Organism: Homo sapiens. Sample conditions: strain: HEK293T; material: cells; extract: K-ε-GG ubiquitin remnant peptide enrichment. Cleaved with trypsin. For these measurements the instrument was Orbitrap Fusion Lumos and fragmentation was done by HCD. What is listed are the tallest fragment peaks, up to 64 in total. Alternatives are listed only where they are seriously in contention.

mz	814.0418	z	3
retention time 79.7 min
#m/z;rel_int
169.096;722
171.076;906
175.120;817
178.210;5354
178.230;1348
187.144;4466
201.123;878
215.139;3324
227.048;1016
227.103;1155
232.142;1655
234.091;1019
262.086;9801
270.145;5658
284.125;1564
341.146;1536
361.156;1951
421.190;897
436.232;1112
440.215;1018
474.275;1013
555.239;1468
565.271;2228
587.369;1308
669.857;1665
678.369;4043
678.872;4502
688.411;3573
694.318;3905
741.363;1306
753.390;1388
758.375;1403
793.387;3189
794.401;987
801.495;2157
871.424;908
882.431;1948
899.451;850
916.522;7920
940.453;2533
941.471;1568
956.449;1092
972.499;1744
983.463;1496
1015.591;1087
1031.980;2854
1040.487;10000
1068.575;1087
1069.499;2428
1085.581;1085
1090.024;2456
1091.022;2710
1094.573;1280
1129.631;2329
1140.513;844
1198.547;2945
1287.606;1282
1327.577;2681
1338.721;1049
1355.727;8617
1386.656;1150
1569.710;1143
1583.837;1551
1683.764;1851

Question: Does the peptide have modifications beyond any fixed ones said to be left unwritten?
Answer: Yes. On the peptide: carbamidomethylation on C2 and a diglycine remnant of ubiquitin on K9.

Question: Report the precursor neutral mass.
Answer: From (m/z − 1.00728) × 3 we get 2439.104 Da.

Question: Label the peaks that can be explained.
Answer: 175.120 y1; 234.091 a2; 262.086 b2; 284.125 int(PAD); 361.156 b3; 436.232 y3; 565.271 y4; 694.318 y5; 753.390 int(PADINK[GG]); 793.387 y6; 940.453 y7; 956.449 y14++; 1031.980 y16-NH3++; 1040.487 y16++; 1069.499 y8; 1090.024 y17++; 1198.547 y9; 1327.577 y10; 1569.710 y11; 1683.764 y12

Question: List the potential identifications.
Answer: TC[Carbamidomethyl]VPADINK[GG]EEEFVEEFNR
Conf.: very strong, 99%

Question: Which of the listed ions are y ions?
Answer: y1, y3, y4, y5, y6, y7, y8, y9, y10, y11, y12, y14, y16 and y17.

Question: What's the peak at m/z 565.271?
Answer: The ion at m/z 565.271 is y4, corresponding to the last 4 residues (EFNR), charge 1+.

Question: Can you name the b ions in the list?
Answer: b2 and b3.

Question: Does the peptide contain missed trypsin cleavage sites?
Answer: Count: 0.